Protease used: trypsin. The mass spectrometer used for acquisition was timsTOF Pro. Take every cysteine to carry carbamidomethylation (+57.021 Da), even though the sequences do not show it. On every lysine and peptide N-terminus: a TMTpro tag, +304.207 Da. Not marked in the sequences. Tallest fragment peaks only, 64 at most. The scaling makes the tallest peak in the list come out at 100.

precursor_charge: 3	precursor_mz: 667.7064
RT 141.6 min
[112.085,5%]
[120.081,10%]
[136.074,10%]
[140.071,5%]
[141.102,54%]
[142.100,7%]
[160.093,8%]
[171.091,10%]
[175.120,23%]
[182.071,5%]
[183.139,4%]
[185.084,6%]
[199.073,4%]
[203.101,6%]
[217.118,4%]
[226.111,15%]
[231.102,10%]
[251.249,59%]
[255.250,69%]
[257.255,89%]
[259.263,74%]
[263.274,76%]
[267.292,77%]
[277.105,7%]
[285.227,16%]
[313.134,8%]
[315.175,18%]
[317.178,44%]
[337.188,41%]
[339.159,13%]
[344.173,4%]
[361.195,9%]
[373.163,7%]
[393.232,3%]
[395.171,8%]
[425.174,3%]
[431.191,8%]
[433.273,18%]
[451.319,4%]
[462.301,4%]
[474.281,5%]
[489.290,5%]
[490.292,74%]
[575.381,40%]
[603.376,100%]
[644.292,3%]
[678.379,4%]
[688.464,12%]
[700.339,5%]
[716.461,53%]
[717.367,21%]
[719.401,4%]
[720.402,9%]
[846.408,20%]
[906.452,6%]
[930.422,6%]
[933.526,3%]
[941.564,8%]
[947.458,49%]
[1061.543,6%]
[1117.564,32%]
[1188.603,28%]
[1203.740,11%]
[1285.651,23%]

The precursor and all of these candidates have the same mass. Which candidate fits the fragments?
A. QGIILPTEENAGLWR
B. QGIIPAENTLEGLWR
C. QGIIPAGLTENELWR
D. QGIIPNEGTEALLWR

Option C. b and y ions that find a matching peak: 8 for A, 10 for B, 14 for C and 9 for D.

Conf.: secure, 99%
Fragment matches:
175.120,y1
361.195,y2
474.281,y3
717.367,y5
846.408,y6
947.458,y7
1117.564,y9
1188.603,y10
1285.651,y11
433.273,b1
490.292,b2
603.376,b3
716.461,b4
941.564,b7
344.173,y2-NH3
700.339,y5-NH3
930.422,y7-NH3
462.301,a2
575.381,a3
688.464,a4
112.085,Imm-R-NH3